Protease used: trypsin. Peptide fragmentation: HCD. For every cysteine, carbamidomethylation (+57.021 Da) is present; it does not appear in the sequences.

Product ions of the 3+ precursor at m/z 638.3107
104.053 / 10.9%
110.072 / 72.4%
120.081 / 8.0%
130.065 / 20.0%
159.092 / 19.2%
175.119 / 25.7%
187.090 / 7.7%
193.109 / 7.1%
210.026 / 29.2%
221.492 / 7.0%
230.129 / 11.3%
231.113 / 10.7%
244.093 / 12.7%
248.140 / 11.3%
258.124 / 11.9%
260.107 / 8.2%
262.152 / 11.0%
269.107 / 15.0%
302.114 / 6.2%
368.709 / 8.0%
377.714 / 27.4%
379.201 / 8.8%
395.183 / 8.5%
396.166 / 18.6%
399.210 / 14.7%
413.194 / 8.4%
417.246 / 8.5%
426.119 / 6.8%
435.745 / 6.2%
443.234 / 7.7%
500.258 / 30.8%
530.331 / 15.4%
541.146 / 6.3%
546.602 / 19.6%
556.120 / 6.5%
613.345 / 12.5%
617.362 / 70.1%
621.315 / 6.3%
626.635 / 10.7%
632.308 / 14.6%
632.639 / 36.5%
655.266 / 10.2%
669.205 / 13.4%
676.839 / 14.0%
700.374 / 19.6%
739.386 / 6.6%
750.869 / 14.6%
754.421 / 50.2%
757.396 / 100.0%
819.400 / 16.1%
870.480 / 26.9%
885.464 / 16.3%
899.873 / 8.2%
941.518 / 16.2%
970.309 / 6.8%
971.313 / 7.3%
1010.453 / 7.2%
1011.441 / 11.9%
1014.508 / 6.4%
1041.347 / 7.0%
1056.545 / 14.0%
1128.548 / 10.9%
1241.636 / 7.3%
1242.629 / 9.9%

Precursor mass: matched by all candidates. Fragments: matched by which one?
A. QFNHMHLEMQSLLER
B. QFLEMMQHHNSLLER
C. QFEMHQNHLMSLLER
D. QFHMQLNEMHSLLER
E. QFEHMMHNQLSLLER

The answer is D. Matching b and y ions: 5 for A, 5 for B, 5 for C, 15 for D and 5 for E.

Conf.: high
Peak assignments:
| m/z | ion |
|---|---|
| 104.05 | Imm-M |
| 110.07 | Imm-H |
| 120.08 | Imm-F |
| 175.12 | y1 |
| 244.09 | int(NE) |
| 248.14 | a2 |
| 258.12 | b2-H2O |
| 260.11 | int(MQ) |
| 269.11 | int(HM) |
| 368.71 | y6-H2O²⁺ |
| 377.71 | y6²⁺ |
| 395.18 | b3-H2O |
| 396.17 | b3-NH3 |
| 413.19 | b3 |
| 417.25 | y3 |
| 443.23 | y7²⁺ |
| 530.33 | y4 |
| 546.60 | y13³⁺ |
| 617.36 | y5 |
| 621.32 | y10²⁺ |
| 632.31 | precursor-H2O³⁺ |
| 632.64 | precursor-NH3³⁺ |
| 655.27 | b5-NH3 |
| 676.84 | y11-NH3²⁺ |
| 750.87 | y12²⁺ |
| 754.42 | y6 |
| 819.40 | y13²⁺ |
| 885.46 | y7 |
| 1010.45 | b8-H2O |
| 1011.44 | b8-NH3 |
| 1014.51 | y8 |
| 1128.55 | y9 |
| 1241.64 | y10 |
| 1242.63 | y10 isotope |